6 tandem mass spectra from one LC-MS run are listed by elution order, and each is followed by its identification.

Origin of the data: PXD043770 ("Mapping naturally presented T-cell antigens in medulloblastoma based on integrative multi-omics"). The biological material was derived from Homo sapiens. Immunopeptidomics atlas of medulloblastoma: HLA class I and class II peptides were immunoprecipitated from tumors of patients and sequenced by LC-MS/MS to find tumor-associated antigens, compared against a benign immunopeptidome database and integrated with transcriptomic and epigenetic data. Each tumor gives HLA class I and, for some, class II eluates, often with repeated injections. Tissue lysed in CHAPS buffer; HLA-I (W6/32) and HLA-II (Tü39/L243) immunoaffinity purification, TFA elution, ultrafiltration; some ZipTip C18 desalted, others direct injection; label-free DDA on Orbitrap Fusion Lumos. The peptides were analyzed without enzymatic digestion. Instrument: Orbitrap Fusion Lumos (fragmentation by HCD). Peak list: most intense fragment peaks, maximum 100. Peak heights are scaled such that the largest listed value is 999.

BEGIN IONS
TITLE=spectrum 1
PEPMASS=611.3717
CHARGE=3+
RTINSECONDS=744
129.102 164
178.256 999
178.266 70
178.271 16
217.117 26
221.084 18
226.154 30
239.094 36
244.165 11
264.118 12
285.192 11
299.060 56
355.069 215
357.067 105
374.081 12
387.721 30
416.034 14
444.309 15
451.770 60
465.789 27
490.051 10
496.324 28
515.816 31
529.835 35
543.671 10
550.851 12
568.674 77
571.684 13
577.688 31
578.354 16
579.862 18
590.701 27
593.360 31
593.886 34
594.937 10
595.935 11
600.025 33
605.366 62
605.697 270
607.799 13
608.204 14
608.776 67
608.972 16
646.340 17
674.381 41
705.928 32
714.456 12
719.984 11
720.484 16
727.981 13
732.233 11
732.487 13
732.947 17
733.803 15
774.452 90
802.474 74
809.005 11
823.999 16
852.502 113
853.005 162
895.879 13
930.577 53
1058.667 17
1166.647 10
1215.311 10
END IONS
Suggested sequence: KGVHSHKKKKIRTSPT (confidence 99%)
Elemental formula: C80H142N28O21
Calculated monoisotopic mass: 1831.0904 Da
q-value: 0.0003
Fragment ions: 605.697 -> parent-NH3+++, 853.005 -> y15++ M+1, 852.502 -> y15++, 568.674 -> y15+++, 802.474 -> y7, 605.366 -> parent-H2O+++, 451.770 -> b8++, 930.577 -> y8, 674.381 -> y6, 529.835 -> y9++, 593.886 -> y10++, 705.928 -> y12++, 515.816 -> b9++, 387.721 -> b7++, 465.789 -> y8++, 217.117 -> y2, 579.862 -> b10++, 646.340 -> b6, 1058.667 -> y9, 823.999 -> y14++, 714.456 -> b12++, 285.192 -> b3

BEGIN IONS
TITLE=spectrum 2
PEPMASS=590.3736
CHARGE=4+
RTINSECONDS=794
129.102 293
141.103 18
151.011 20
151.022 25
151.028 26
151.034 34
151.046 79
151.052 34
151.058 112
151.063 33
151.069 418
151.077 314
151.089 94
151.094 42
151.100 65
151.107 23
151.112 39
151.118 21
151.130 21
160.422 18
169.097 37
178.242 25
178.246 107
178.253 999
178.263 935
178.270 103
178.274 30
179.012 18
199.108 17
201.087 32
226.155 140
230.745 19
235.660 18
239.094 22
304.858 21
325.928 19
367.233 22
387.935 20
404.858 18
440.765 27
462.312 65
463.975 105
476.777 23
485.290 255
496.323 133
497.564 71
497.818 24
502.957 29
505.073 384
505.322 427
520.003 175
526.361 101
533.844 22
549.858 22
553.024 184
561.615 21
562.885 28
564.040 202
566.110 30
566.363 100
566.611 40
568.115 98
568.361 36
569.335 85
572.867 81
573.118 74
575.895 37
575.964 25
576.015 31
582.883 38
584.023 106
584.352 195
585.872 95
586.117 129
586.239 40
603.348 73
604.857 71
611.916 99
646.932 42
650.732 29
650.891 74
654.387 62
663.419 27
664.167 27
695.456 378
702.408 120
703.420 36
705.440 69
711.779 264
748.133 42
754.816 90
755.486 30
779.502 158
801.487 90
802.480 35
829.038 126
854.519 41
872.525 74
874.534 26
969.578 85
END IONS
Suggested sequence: PKGKKAKGKKVAPAPAVVKKQEA (confidence 90%)
Elemental formula: C107H192N32O27
Calculated monoisotopic mass: 2357.4635 Da
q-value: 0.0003
Fragment ions: 695.456 -> b14++, 711.779 -> y21+++, 485.290 -> y9++, 553.024 -> b17+++, 520.003 -> b16+++, 779.502 -> b16++, 226.155 -> b2, 496.323 -> b15+++, 586.117 -> parent-NH3++++, 829.038 -> b17++, 702.408 -> y6, 463.975 -> b14+++, 526.361 -> b10++, 585.872 -> parent-H2O++++, 801.487 -> y7, 969.578 -> y9, 569.335 -> y11++, 872.525 -> y8, 603.348 -> y5, 604.857 -> y12++, 462.312 -> b9++, 654.387 -> y13++, 854.519 -> y8-H2O, 575.895 -> b11++, 802.480 -> y16-NH3++, 201.087 -> y2-H2O, 566.110 -> y22++++, 476.777 -> y9-NH3++, 367.233 -> PAVV internal

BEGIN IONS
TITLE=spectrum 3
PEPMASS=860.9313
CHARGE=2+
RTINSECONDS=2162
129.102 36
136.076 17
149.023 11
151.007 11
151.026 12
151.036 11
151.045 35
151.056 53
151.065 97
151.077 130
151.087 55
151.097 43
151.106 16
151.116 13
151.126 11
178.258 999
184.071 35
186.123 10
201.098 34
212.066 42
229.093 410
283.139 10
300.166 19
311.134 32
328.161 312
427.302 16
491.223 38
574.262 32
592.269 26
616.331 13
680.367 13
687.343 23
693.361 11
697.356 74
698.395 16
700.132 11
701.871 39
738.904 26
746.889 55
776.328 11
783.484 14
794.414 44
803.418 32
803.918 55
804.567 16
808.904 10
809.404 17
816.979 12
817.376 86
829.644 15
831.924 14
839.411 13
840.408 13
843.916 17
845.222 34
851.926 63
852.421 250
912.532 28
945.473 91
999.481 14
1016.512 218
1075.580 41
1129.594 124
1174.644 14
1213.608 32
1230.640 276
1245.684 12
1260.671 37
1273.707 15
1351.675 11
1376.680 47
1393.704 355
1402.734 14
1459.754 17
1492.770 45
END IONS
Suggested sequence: NNVYTIAKRNVEGQD (confidence 99%)
Elemental formula: C72H117N23O26
Calculated monoisotopic mass: 1719.8540 Da
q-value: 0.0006
Fragment ions: 229.093 -> b2, 1393.704 -> y12, 328.161 -> b3, 1230.640 -> y11, 852.421 -> parent-NH3++, 1016.512 -> y9, 1129.594 -> y10, 945.473 -> y8, 817.376 -> y7, 697.356 -> y12++, 851.926 -> parent-H2O++, 803.918 -> y14++, 746.889 -> y13++, 1376.680 -> y12-NH3, 1492.770 -> y13, 794.414 -> b14++, 212.066 -> b2-NH3, 701.871 -> b12++, 491.223 -> b4, 201.098 -> a2, 1213.608 -> y11-NH3, 574.262 -> b5-H2O, 311.134 -> b3-NH3, 592.269 -> b5, 687.343 -> b6-H2O, 300.166 -> a3, 1459.754 -> b13, 136.076 -> imm(Y), 1273.707 -> b11, 999.481 -> y9-NH3, 1402.734 -> b12, 693.361 -> b12-NH3++

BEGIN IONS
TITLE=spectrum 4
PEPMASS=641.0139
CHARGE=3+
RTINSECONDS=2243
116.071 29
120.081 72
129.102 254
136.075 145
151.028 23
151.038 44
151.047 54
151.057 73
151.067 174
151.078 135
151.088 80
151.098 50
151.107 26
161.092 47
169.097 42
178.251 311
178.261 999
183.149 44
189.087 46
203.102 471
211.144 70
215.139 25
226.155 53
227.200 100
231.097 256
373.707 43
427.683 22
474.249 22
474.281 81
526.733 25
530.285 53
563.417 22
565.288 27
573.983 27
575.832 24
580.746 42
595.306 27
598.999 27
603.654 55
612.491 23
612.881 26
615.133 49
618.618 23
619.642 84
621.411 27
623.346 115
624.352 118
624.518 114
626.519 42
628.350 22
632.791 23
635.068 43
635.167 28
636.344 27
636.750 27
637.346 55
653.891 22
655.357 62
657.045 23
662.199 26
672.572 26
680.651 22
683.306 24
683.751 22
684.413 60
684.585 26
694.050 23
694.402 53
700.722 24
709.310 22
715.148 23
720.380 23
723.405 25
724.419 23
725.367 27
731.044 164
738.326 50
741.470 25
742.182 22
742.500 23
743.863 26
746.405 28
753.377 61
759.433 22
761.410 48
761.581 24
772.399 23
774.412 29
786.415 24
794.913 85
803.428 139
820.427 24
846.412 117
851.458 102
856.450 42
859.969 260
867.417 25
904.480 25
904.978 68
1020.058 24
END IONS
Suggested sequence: LPAAGKTTWAIKHAASNPS (confidence 90%)
Elemental formula: C86H137N25O25
Calculated monoisotopic mass: 1920.0217 Da
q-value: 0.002
Fragment ions: 203.102 -> y2, 859.969 -> b17++, 851.458 -> b17-NH3++, 211.144 -> b2, 183.149 -> a2, 723.405 -> b8-NH3, 904.480 -> y18++, 683.306 -> y7, 820.427 -> y16++, 759.433 -> b15++

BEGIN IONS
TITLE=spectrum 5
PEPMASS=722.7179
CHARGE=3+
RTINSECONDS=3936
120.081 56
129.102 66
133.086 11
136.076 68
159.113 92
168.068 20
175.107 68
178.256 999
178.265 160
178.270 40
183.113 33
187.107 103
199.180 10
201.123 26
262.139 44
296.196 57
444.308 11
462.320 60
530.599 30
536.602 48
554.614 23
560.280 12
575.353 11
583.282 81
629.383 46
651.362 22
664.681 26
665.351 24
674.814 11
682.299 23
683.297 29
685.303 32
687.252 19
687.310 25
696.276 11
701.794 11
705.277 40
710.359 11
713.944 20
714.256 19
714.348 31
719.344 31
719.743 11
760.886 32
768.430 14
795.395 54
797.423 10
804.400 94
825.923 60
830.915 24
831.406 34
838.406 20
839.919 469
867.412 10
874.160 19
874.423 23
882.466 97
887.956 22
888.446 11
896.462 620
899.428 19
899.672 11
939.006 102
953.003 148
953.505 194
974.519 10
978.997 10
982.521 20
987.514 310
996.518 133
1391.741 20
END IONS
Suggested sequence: VPDRDPASPLRMANSALISVG (confidence 90%)
Elemental formula: C92H156N28O30S
Calculated monoisotopic mass: 2165.1263 Da
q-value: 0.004
Fragment ions: 896.462 -> b17++, 839.919 -> b16++, 987.514 -> b19-H2O++, 953.505 -> b18++ M+1, 953.003 -> b18++, 996.518 -> b19++, 187.107 -> SV internal, 804.400 -> b15++, 159.113 -> SV-CO internal, 583.282 -> b5, 175.107 -> y2, 795.395 -> b15-H2O++, 262.139 -> y3, 831.406 -> b16-NH3++, 183.113 -> IS-H2O internal, 760.886 -> b14++, 201.123 -> IS internal, 830.915 -> b16-H2O++, 887.956 -> b17-NH3++, 838.406 -> b8

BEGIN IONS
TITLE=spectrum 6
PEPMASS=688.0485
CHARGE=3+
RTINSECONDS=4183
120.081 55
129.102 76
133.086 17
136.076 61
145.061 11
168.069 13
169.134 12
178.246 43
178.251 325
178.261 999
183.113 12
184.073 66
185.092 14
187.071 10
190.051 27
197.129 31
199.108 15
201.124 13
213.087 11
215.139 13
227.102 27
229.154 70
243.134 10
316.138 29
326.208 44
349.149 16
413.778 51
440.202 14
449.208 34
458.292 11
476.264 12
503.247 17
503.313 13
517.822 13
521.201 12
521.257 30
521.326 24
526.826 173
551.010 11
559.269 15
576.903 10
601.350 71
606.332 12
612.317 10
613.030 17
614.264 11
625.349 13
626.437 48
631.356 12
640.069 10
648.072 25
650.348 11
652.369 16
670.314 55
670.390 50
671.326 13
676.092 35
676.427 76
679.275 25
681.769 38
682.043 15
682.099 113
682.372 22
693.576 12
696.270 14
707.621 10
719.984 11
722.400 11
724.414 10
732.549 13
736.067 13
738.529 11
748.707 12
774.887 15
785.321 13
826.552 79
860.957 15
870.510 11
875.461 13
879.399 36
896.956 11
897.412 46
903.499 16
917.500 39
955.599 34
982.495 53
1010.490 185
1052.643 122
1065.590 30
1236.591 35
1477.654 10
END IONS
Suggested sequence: (pyro)-QDGEQRISLPESLKRIPI (confidence 90%)
Elemental formula: C90H152N26O29
Calculated monoisotopic mass: 2061.1219 Da
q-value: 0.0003
Fragment ions: 1010.490 -> b9, 526.826 -> y9++, 1052.643 -> y9, 826.552 -> y7, 229.154 -> y2, 982.495 -> a9, 413.778 -> y7++, 626.437 -> y5, 897.412 -> b8, 917.500 -> b16++, 879.399 -> b8-H2O, 1236.591 -> b11, 955.599 -> y8, 449.208 -> b8++, 679.275 -> b6-H2O, 682.372 -> parent-NH3+++, 349.149 -> b6++, 682.043 -> parent-H2O+++, 860.957 -> b15++, 440.202 -> b8-H2O++, 517.822 -> y9-H2O++